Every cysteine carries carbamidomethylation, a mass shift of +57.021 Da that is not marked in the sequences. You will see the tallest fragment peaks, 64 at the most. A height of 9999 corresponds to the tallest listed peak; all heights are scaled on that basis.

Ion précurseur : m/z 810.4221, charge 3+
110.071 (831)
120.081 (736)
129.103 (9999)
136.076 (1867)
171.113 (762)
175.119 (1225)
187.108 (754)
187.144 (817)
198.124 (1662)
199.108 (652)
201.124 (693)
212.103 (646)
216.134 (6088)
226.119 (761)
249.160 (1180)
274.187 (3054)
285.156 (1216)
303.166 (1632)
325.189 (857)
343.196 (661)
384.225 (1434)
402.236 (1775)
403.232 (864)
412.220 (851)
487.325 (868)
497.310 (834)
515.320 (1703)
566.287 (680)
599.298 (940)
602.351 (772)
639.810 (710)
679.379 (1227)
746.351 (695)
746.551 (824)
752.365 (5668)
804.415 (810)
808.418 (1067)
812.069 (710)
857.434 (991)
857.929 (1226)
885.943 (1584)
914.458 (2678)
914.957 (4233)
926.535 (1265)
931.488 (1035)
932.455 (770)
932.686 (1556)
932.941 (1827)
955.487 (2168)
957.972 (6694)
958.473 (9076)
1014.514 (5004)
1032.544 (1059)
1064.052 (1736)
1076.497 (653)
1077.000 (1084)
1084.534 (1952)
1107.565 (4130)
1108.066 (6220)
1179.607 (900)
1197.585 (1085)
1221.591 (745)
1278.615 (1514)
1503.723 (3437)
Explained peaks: y1 +R at 175.119; y2 +V at 274.187; y3 +E at 403.232; y5 +LY at 679.379; y6 +E at 808.418; y7 +F at 955.487; y8 +E at 1084.534; y9 +H at 1221.591; y10 +G at 1278.615; y10++ at 639.810; y12 +PQ at 1503.723; y12++ at 752.365; y14++ +PL at 857.434; y15++ +G at 885.943; y16++ +G at 914.458; y17++ +S at 957.972; y18++ +L at 1014.514; y19++ +V at 1064.052; y20++ +S at 1107.565; b2 +SK at 216.134; b3 +S at 303.166; b4 +V at 402.236; b5 +L at 515.320; b6 +S at 602.351; b10 at 926.535; b2-H2O at 198.124; b2-NH3 at 199.108; b3-H2O at 285.156; b4-H2O at 384.225; b5-H2O at 497.310; b5-H2O++ at 249.160; a5 at 487.325; p-H2O+++ at 804.415; SV internal at 187.108; LS internal at 201.124; GGP internal at 212.103; PQ internal at 226.119; GGPL internal at 325.189; immonium H at 110.071; immonium F at 120.081; immonium Y at 136.076; y14++ 13C at 857.929; y16++ 13C at 914.957; y17++ 13C at 958.473; y20++ 13C at 1108.066
Leading candidate: SKSVLSGGPLPQGHEFELYEVR
Confidence in the match: 0.99
Modified residues: none; Precursor error: +2.4 ppm; Intensity explained: 78%; Backbone bonds with an ion: 17 of 21; Protein match: Carbonic anhydrase-related protein (CA8, P35219); Residues: 95-116; Precursor neutral mass: 2428.244 Da

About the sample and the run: The analysed material came from Homo sapiens. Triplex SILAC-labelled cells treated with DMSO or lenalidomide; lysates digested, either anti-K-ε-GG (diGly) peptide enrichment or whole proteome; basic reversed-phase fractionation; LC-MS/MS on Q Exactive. Experimental condition: extract: whole proteome; method: triplex SILAC (light/medium/heavy), basic reversed-phase fractionation, Q Exactive; silac mix: light DMSO, medium lenalidomide 1 uM, heavy lenalidomide 10 uM; fraction: 09. The peptides come from proteins digested with trypsin. MS2 fragmentation method: HCD.